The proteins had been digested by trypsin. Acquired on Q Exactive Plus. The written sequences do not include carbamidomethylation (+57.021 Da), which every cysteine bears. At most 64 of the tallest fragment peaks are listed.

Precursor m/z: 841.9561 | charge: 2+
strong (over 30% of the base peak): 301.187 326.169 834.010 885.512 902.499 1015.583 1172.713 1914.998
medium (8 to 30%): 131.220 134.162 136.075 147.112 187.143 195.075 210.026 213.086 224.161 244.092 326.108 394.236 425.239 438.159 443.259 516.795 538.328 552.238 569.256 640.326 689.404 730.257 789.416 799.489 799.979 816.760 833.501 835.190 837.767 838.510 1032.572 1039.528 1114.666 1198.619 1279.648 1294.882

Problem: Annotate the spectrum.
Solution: 1015.583 y9+, 902.499 y8+, 301.187 y3+, 326.169 internal-PDL, 789.416 y7+, 438.159 b4-H2O+, 425.239 internal-PDLV, 244.092 b2+, 569.256 b5+, 147.112 y1+

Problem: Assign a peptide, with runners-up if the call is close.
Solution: ENPDLVLLDIM(+15.99)LPGK
Confidence: very strong

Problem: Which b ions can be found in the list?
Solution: b2 and b5.

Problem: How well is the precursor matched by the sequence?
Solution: With a calculated m/z of 841.9553, the error comes to +0.9 ppm.

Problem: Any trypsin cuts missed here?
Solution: There are none.